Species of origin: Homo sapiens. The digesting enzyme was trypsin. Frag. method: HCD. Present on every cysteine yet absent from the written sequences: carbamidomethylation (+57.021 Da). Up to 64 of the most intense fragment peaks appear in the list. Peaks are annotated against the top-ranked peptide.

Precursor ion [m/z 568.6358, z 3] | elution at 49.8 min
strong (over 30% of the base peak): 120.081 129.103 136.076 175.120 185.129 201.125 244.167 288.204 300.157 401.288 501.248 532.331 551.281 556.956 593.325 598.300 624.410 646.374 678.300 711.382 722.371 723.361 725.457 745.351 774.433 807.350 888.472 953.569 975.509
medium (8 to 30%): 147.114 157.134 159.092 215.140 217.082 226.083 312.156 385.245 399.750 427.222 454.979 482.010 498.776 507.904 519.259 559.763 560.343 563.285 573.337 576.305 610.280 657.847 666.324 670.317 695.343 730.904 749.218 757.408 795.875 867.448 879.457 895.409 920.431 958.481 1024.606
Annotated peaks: y1 +R = 175.12, y2 +L = 288.20, y3 +L = 401.29, y4 +M = 532.33, y5 +N = 646.37, y6 +Q = 774.43, y7 +N = 888.47, y8 +S = 975.51, y10²⁺ +PL = 593.33, y12²⁺ +KF = 730.90, b4 = 519.26, y6-NH3 = 757.41, y8-NH3 = 958.48, b2-H2O = 226.08, b4-H2O = 501.25, b5-H2O = 598.30, b6-H2O = 711.38, LS internal = 201.13, F immonium = 120.08
Proposed sequence: ENKFPLSNQNMLLR
Estimated confidence: firm
Formula: C74H122N22O22S
Theoretical neutral mass: 1702.8825 Da
Intensity explained: 42%
Protein: Phospholipid-transporting ATPase ID (ATP8B2, P98198)
Neutral mass: 1702.886 Da
Residues the ladder does not order: E1-N2, K3-F4, P5-L6